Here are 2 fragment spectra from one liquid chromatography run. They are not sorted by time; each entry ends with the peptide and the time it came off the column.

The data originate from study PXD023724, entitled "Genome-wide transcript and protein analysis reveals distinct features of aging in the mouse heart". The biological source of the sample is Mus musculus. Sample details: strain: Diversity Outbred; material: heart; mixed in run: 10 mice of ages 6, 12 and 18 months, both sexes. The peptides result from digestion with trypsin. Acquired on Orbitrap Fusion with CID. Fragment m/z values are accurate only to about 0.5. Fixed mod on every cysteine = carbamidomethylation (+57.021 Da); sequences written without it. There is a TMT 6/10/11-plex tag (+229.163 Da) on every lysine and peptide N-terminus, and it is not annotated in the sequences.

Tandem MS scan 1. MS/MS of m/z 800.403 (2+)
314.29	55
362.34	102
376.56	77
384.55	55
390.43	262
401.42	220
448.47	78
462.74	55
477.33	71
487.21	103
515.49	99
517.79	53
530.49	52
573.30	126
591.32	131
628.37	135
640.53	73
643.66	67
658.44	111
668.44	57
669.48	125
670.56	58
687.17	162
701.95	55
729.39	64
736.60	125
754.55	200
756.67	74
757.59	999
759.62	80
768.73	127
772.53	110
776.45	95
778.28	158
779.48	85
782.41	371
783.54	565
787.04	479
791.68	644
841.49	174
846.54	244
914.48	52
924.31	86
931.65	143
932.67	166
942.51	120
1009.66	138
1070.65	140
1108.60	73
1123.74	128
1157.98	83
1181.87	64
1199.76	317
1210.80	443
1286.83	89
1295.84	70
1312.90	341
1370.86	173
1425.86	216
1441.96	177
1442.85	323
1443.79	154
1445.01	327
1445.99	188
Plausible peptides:
  CSNYSTQELLR | confident
Marked peaks: a1 362.34; y3-NH3 384.55; b1 390.43; y3 401.42; b2 477.33; y4 530.49; b3 591.32; y5-H2O 640.53; y5 658.44; b4-H2O 736.60; b4 754.55; y6 759.62; parent-H2O^2+ 791.68; b5 841.49; y7 846.54; b6 942.51; y8 1009.66; b7 1070.65; y9 1123.74; b8 1199.76; y10 1210.80; b9-NH3 1295.84; b9 1312.90; b10 1425.86
Elution time: 45.9 minutes

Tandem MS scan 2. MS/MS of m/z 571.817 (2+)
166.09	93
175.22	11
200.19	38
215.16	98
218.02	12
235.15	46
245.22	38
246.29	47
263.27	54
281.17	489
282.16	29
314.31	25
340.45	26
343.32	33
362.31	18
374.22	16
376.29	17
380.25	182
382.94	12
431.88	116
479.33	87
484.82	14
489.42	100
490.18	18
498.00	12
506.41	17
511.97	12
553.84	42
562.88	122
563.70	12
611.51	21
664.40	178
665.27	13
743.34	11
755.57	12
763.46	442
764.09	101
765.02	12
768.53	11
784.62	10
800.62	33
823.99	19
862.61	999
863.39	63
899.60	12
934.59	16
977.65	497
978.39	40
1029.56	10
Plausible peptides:
  ITGYVVDF | confident
Marked peaks: y1 166.09; y2-H2O 263.27; y2 281.17; b1 343.32; y3 380.25; y4 479.33; parent-H2O^2+ 562.88; b4 664.40; b4 iso1 665.27; b5 763.46; y7 800.62; b6 862.61; b7 977.65
Elution time: 141.7 minutes